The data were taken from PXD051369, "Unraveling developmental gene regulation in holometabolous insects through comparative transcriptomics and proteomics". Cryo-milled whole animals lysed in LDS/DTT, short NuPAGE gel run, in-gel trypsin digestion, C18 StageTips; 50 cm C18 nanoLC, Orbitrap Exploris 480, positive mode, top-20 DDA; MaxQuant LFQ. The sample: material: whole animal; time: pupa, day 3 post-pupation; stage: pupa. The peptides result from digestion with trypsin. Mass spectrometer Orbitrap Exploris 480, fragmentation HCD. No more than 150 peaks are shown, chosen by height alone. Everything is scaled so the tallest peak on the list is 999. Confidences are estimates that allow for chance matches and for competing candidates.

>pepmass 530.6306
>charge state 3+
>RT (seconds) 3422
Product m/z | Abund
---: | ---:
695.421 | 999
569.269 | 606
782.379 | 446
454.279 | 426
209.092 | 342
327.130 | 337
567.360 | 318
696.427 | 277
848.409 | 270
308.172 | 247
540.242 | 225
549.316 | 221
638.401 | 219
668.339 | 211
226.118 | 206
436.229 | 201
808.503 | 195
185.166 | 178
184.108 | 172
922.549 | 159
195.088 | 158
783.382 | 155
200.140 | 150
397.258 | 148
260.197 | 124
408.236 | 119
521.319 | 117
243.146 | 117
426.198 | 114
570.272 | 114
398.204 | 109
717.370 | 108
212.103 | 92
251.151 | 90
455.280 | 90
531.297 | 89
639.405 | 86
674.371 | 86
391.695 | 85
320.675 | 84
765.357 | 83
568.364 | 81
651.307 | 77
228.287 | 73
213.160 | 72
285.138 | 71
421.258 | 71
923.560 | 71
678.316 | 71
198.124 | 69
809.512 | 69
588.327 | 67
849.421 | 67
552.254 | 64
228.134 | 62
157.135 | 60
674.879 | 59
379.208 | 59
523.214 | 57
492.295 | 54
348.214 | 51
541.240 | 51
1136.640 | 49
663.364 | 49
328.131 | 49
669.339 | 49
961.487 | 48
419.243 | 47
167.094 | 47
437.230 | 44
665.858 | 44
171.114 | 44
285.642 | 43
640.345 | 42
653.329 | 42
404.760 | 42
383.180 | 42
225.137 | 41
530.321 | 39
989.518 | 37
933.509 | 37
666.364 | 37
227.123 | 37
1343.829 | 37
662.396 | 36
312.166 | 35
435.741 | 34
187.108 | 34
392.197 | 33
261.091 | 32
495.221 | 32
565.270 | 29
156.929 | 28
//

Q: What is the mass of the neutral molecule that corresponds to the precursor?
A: The value is 1588.870 Da, the product of (m/z − 1.00728) and 3.

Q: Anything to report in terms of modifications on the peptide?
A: None.

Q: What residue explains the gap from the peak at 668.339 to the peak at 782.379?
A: Gap of 114.040 observed, consistent with residue mass 114.043 for asparagine (N).

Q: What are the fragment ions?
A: y2+ +LK (260.197), y3+ +H (397.258), y4+ +G (454.279), y5+ +I (567.360), y6+ +A (638.401), y7+ +G (695.421), y7++ (348.214), y8+ +L (808.503), y8++ (404.760), y9+ +N (922.549), y11+ +DV (1136.640), y13++ +PN (674.371), b2+ +NK (243.146), b5+ +PND (569.269), b5++ (285.138), b6+ +V (668.339), b7+ +N (782.379), b7++ (391.695), b2-H2O+ (225.137), b2-NH3+ (226.118), b4-H2O+ (436.229), b6-NH3+ (651.307), b7-NH3+ (765.357), b7-NH3++ (383.180), a6+ (640.345), int GH-CO (167.094), int LG (171.114), int PN-CO (184.108), int GH (195.088), int NL-CO (200.140), int PN (212.103), int NL (228.134), int HL (251.151), int IGH (308.172), int PND (327.130), int AIGH (379.208), int IGHL (421.258), int PNDV (426.198), int PNDVN (540.242), int PNDVNL (653.329), b2-NH3+ iso1 (227.123), b5++ iso1 (285.642), int PND iso1 (328.131), b7++ iso1 (392.197), b4-H2O+ iso1 (437.230), y4+ iso1 (455.280), y5+ iso1 (568.364), b5+ iso1 (570.272), y6+ iso1 (639.405), b6+ iso1 (669.339), y13++ iso1 (674.879), y7+ iso1 (696.427), b7+ iso1 (783.382), y8+ iso1 (809.512), y9+ iso1 (923.560)

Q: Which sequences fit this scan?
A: NKPNDVNLGAIGHLK
ID confidence: secure
Other candidates: none close

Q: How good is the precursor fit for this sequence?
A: The expected m/z is 530.6301, making the error +0.9 ppm.

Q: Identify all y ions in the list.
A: y2, y3, y4, y5, y6, y7, y8, y9, y11 and y13.